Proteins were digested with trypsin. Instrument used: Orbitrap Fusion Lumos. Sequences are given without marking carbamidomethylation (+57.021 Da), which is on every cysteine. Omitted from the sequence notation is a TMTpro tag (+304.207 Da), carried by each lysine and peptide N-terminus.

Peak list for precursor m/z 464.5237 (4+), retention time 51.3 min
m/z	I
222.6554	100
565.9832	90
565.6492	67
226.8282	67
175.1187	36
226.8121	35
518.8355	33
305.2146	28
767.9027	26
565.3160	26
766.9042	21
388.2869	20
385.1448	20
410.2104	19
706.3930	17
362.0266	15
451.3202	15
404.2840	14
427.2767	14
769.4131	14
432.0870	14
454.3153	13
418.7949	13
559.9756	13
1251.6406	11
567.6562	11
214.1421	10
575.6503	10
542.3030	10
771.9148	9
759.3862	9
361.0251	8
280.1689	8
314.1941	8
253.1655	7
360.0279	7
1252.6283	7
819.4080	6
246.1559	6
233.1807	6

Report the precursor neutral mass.
Multiplying (m/z − 1.00728) by 4 gives a neutral mass of 1854.066 Da.

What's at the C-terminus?
Arginine, i.e. R.

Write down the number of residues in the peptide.
Residues: 10.

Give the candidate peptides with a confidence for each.
VKAEMEN(+0.98)LRR
Assignment confidence: 99%

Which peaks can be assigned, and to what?
175.12  y1
222.66  y3^2
280.17  y4^2
819.41  y6
410.21  y6^2
404.28  b1
418.79  b2^2
454.32  b3^2
518.84  b4^2
706.39  b7^2
314.19  y2-NH3
427.28  y3-NH3
214.14  y3-NH3^2
542.30  y4-NH3
305.21  intact tag

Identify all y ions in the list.
y1, y3, y4 and y6.

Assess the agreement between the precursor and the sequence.
The calculated m/z comes out at 464.5233, for an error of +0.8 ppm.